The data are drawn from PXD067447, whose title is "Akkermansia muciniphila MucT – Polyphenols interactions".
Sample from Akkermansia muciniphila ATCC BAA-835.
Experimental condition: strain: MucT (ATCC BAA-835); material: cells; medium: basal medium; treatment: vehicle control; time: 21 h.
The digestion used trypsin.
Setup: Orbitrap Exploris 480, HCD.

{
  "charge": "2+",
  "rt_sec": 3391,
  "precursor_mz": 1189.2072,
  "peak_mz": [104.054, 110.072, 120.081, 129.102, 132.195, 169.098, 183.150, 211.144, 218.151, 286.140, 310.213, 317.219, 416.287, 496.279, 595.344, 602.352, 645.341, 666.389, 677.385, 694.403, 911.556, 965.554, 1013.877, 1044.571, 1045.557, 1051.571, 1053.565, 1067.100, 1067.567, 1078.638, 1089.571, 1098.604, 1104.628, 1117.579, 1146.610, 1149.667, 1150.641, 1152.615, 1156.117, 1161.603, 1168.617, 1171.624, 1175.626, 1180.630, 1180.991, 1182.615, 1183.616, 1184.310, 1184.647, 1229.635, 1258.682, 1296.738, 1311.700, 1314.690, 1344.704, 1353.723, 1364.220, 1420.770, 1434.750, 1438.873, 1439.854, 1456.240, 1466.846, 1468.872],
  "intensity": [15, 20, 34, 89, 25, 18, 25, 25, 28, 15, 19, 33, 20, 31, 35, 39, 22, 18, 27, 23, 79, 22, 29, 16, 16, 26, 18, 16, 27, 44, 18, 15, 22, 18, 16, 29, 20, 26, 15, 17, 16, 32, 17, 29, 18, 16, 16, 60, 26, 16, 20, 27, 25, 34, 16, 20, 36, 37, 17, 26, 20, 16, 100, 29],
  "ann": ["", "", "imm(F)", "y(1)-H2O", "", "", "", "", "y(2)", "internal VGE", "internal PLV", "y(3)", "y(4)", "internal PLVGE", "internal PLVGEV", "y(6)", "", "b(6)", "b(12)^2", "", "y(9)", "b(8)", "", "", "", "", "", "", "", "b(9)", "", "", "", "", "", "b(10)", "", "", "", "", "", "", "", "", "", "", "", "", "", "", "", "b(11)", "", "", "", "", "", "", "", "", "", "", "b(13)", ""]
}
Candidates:
  GLPLERWLIAFGIPLVGEVVAK | confident, 99%
Chemical formula: C115H185N27O27; Monoisotopic mass: 2376.3933 Da; Explained intensity: 40%; Bonds covered: 11 of 21; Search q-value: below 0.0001; Residues whose order the peaks leave open: G1-R6, W7-L8, P14-V16, G17-E18, A21-K22